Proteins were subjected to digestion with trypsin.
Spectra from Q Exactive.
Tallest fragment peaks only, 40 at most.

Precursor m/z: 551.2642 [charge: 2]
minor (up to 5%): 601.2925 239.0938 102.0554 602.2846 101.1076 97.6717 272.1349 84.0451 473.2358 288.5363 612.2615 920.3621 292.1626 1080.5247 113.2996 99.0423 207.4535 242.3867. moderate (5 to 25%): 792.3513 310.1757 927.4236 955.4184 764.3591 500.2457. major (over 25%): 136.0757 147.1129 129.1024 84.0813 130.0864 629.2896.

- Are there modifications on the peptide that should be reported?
  Nope.

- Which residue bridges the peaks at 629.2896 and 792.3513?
  Subtraction gives 163.0617, which matches the residue mass of tyrosine (Y) (163.0633).

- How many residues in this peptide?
  8 residues in total.

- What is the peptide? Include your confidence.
  RDVEEYYK
Certainty: very strong, 99%

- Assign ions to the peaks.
  147.1129 [y1]; 310.1757 [y2]; 473.2358 [y3]; 602.2846 [y4]; 272.1349 [b2]; 500.2457 [b4]; 629.2896 [b5]; 792.3513 [b6]; 955.4184 [b7]; 129.1024 [y1-H2O]; 130.0864 [y1-NH3]; 292.1626 [y2-H2O]; 612.2615 [b5-NH3]; 601.2925 [a5]; 764.3591 [a6]; 927.4236 [a7]; 84.0451 [immonium E-H2O]; 84.0813 [immonium K-NH3]; 101.1076 [immonium K]; 102.0554 [immonium E]; 136.0757 [immonium Y]